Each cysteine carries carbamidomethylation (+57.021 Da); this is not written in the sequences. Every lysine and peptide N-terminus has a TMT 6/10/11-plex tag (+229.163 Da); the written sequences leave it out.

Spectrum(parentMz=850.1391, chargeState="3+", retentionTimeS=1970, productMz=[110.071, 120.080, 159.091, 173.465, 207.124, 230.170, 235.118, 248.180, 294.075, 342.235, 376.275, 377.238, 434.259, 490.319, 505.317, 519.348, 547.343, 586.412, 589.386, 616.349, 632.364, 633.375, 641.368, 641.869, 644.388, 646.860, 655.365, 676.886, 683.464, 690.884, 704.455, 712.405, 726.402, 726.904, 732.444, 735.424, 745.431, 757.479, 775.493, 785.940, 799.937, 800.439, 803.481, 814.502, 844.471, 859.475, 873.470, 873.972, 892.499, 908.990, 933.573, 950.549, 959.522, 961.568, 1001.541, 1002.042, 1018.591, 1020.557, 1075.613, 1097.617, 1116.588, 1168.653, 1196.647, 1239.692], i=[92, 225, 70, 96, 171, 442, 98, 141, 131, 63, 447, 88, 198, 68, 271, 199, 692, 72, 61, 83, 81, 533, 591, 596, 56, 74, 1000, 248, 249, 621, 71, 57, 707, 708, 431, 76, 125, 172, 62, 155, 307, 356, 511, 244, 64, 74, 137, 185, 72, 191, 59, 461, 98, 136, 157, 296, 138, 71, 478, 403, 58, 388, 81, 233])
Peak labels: 110.071 [imm. H], 120.080 [imm. F], 207.124 [int. PH-CO], 230.170 [tag ion], 235.118 [int. PH], 376.275 [y1+], 377.238 [b1+], 434.259 [b2+], 505.317 [y2+], 519.348 [a3+], 547.343 [b3+], 616.349 [y3-NH3+], 633.375 [y3+], 655.365 [b11++], 690.884 [b12++], 726.402 [b13++], 726.904 [b13++ 13C], 732.444 [y4+], 757.479 [b5+], 799.937 [b14++], 800.439 [b14++ 13C], 803.481 [y5+], 814.502 [b6+], 844.471 [precursor-NH3+++], 873.470 [b15++], 873.972 [b15++ 13C], 908.990 [b16++], 933.573 [a7+], 950.549 [y6+], 961.568 [b7+], 1001.541 [y17++], 1002.042 [y17++ 13C], 1018.591 [b8+], 1075.613 [b9+], 1097.617 [y7+], 1168.653 [y8+], 1239.692 [y9+]
Best match: FGIPLGFGGPHAAFFAVQEK, 99%
Modified residues: only the fixed ones
Chemical formula: C118[13C]8H184N26[15N]2O28
Intensity explained: 77%
Source protein: Glycine cleavage system P protein (CTHT_0010930, G0S0R1)
Taxon: Chaetomium thermophilum
Precursor neutral mass: 2547.395 Da

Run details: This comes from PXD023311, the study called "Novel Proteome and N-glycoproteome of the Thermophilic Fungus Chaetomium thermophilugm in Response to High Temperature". This sample is of Thermochaetoides thermophila origin. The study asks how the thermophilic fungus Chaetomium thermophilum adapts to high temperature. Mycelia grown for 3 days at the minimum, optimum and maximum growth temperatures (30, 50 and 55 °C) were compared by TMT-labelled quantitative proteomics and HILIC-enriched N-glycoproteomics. Experimental condition: strain: CGMCC 3.17990; material: mycelium; medium: CCM medium; time: 3 days growth; temperature: 30, 50 and 55 °C mixed in one TMT set; fraction: 12. The sample was digested using trypsin. The mass spectrometer used was Q Exactive Plus, with HCD as the fragmentation method.